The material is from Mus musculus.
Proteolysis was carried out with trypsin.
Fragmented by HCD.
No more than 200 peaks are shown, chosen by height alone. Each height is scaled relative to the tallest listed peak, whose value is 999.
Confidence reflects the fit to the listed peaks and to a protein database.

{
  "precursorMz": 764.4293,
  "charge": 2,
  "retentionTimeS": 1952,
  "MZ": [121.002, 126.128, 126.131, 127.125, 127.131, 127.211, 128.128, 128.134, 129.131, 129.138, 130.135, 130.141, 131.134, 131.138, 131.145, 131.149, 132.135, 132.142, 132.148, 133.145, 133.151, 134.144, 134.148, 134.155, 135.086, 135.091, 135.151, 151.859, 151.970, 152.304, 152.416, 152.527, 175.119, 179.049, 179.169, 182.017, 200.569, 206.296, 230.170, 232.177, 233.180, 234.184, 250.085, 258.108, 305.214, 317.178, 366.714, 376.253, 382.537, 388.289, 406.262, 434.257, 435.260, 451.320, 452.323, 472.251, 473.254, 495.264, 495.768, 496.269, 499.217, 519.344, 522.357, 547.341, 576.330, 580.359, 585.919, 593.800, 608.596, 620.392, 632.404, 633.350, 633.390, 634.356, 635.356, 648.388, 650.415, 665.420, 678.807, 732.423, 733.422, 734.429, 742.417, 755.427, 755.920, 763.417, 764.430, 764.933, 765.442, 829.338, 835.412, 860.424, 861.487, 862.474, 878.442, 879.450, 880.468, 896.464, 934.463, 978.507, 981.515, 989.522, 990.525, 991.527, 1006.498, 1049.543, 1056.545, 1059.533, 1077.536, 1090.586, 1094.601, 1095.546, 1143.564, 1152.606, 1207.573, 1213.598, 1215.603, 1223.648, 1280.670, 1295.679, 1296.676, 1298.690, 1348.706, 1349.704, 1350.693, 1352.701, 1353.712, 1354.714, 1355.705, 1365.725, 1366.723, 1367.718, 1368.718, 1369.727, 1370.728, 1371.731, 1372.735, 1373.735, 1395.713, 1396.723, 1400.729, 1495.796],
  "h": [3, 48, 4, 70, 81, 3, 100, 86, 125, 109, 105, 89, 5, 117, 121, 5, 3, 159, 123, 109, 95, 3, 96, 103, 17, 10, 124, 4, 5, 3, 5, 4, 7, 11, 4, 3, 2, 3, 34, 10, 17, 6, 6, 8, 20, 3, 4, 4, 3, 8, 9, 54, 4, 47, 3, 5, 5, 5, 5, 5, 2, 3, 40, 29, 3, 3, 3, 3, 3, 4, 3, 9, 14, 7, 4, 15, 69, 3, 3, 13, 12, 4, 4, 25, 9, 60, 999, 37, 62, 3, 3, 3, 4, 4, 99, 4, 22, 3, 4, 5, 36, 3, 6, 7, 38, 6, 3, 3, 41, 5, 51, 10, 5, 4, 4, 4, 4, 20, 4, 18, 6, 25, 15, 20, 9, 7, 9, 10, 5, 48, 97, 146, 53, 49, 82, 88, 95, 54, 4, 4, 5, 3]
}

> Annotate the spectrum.
451.320 is y1, 522.357 is y2, 650.415 is y3, 880.468 is y5, 981.515 is y6, 1094.601 is y7, 434.257 is b1, 547.341 is b2, 648.388 is b3, 878.442 is b5, 1006.498 is b6, 1077.536 is b7, 632.404 is y3-H2O, 633.390 is y3-NH3, 860.424 is b5-H2O, 1059.533 is b7-H2O, 406.262 is a1, 519.344 is a2, 620.392 is a3, 978.507 is a6, 1049.543 is a7, 755.427 is precursor-H2O++, 764.430 is precursor++, 305.214 is tag ion, 126.128 is reporter ion, 126.131 is reporter ion, 127.125 is reporter ion, 127.131 is reporter ion, 128.128 is reporter ion, 128.134 is reporter ion, 129.131 is reporter ion, 129.138 is reporter ion, 130.135 is reporter ion, 130.141 is reporter ion, 131.134 is reporter ion, 131.138 is reporter ion, 131.145 is reporter ion, 131.149 is reporter ion, 132.135 is reporter ion, 132.142 is reporter ion, 132.148 is reporter ion, 133.145 is reporter ion, 133.151 is reporter ion, 134.144 is reporter ion, 134.148 is reporter ion, 134.155 is reporter ion, 135.151 is reporter ion, 435.260 is b1 iso1, 452.323 is y1 iso1, 764.933 is precursor++ iso1, 879.450 is b5 iso1

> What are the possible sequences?
(+304.21)-ELTDDQAK(+304.21) - very strong

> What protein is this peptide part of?
S-adenosylhomocysteine hydrolase-like protein 1 (Ahcyl1, Q80SW1), residues 506 to 513.